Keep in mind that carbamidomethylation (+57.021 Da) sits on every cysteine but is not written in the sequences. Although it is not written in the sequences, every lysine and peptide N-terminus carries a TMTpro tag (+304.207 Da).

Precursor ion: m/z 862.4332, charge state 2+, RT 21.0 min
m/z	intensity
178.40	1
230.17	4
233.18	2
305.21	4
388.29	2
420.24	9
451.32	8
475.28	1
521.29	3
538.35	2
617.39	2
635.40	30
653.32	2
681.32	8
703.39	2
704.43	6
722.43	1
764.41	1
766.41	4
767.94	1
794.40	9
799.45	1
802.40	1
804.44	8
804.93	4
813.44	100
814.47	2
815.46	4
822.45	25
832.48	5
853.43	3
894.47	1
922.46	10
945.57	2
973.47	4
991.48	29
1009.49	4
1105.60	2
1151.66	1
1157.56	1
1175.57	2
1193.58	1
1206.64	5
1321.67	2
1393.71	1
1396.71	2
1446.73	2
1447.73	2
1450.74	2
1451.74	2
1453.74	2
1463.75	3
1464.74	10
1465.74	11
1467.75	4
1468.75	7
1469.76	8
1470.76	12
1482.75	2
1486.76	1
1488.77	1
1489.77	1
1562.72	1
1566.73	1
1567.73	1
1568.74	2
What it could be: {"DTCIQS[+79.9663]PSK": 0.99}
Molecular formula: C57[13C]14H121N14[15N]4O26PS
Calculated mass: 1722.8509 Da
Precursor mass error: +0.6 ppm
Explained intensity: 62%
Backbone bonds with an ion: 8 of 8
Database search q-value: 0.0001
Protein match: Centromere protein C (CENPC, Q03188)
Precursor neutral mass: 1722.852 Da
Order not fixed by the main ion series: none
Fragment assignments:
305.21  intact tag
420.24  b1
451.32  y1
521.29  b2
538.35  y2
617.39  y3-18
635.40  y3
653.32  a3
681.32  b3
704.43  y4-98
766.41  a4
794.40  b4
802.40  y4
813.44  precursor-98^2
832.48  y5-98
853.43  precursor-18^2
894.47  a5
922.46  b5
945.57  y6-98
991.48  b6-98
1105.60  y7-98
1175.57  b8-98
1206.64  y8-98

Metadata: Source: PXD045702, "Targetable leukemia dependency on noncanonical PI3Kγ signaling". The sample derives from Homo sapiens. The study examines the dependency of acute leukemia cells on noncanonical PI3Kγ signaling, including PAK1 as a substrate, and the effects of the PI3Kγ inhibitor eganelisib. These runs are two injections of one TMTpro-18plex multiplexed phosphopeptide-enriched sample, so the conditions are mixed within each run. Sample details: extract: phosphopeptide enrichment (Fe-NTA). Protease for the digest: trypsin. Fragmentation by HCD; spectra measured on Orbitrap Fusion Lumos.